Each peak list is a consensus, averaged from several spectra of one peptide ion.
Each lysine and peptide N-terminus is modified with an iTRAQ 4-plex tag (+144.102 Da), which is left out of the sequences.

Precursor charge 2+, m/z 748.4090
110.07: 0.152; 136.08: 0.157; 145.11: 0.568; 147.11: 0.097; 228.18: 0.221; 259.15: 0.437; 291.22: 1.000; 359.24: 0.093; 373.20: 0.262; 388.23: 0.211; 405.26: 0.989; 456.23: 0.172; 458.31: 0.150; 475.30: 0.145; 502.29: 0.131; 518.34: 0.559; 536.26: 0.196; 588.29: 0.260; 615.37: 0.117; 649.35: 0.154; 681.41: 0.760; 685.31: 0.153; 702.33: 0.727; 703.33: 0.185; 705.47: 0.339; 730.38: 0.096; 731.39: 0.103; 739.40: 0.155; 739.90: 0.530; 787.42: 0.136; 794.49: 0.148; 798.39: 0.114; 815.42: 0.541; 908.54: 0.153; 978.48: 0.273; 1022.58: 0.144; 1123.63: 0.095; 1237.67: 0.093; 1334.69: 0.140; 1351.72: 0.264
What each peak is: 136.08: imm. Y; 145.11: intact tag; 259.15: b1+; 291.22: y1+; 373.20: b2+; 388.23: y2-NH3+; 405.26: y2+; 456.23: b3-H2O+; 518.34: y3+; 588.29: b4+; 681.41: y4+; 685.31: b5-NH3+; 702.33: b5+; 703.33: b5+ isotope; 739.40: precursor-H2O++; 739.90: precursor-NH3++; 787.42: a6+; 794.49: y5+; 798.39: b6-NH3+; 815.42: b6+; 908.54: y6+; 978.48: b7+; 1022.58: y7+; 1123.63: y8+; 1237.67: y9+
Peptide call: NNTNNIYINK
Probability: 99%
Theoretical neutral mass: 1494.8034 Da | Share of listed intensity explained: 79% | Backbone bonds with an ion: 9 of 9 | Stretches of unproven order: none

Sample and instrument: The sample comes from Plasmodium falciparum. Precursor fragmentation: HCD.